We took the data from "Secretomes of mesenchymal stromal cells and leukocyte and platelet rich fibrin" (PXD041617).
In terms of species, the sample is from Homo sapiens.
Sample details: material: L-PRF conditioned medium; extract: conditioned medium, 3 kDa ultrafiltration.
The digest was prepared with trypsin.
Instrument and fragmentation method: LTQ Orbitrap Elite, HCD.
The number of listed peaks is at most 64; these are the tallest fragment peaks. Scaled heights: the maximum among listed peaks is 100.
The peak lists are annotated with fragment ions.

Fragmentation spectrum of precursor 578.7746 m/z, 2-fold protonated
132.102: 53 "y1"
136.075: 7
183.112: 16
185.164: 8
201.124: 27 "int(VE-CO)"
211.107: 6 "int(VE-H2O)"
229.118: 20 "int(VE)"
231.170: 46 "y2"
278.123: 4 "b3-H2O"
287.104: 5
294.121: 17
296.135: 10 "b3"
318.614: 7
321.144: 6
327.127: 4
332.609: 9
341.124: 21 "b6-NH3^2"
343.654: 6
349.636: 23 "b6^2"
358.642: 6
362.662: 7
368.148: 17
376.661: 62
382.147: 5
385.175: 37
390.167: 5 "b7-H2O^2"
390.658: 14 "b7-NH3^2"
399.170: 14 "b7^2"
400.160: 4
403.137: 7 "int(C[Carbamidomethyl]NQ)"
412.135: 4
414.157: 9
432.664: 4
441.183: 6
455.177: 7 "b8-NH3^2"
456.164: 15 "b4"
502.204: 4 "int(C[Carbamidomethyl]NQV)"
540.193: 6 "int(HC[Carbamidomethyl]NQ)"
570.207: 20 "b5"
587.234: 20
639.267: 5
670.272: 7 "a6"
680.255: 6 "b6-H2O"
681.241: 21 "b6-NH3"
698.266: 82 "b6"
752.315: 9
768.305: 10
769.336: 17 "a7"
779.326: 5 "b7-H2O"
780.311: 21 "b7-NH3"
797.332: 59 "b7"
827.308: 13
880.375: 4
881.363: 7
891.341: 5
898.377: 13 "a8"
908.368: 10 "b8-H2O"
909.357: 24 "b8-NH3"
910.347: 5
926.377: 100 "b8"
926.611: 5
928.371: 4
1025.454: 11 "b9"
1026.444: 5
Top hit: GTHC[Carbamidomethyl]NQVEVI
Estimated confidence: 99%
Mods: carbamidomethylation on C4; Matched intensity: 67%; Bond coverage: 7 of 9; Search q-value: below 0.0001; Organism: Homo sapiens; Residues the ladder does not order: G1-H3